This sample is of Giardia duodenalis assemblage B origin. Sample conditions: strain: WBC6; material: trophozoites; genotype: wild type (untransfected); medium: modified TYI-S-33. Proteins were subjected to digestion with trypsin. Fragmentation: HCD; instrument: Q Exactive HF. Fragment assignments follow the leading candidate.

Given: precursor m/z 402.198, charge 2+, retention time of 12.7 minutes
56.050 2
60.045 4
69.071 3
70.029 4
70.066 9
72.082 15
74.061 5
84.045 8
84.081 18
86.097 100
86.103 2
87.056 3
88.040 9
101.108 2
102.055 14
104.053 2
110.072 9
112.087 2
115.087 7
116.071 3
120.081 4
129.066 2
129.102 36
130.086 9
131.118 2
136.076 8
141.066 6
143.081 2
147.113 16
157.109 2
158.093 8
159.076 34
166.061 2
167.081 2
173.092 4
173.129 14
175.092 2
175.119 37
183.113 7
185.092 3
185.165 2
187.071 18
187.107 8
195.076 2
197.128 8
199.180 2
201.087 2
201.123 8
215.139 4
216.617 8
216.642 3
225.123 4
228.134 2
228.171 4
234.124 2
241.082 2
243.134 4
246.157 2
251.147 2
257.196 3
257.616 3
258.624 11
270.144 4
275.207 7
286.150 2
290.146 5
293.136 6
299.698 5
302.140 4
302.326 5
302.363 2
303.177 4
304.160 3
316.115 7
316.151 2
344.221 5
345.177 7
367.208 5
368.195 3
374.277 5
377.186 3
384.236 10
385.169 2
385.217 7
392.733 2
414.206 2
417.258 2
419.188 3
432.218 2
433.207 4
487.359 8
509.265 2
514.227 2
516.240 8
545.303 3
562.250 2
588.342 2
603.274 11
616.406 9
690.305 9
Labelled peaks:
175.119  y1
290.146  y2
419.188  y3
516.240  y4
258.624  y4++
603.274  y5
302.140  y5++
690.305  y6
201.123  b2
157.109  y1-H2O
158.093  y1-NH3
293.136  y5-H2O++
183.113  b2-H2O
270.144  b3-H2O
173.129  a2
60.045  immonium S
70.066  immonium P
84.045  immonium E-H2O
86.097  immonium L/I
88.040  immonium D
102.055  immonium E
112.087  immonium R-NH3
Rank 1: ISSPEDR, 0.99
Chemical formula: C32H54N10O14
Intensity explained: 41%
Bond coverage: 6 of 6
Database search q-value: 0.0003
Precursor neutral mass: 802.381 Da
Probably mixed in: DAELVKK, charge 2, m/z 401.74; its peaks: y1 147.113, b2 187.071, y2 275.207, b3 316.115, y3 374.277, y4 487.359, y5 616.406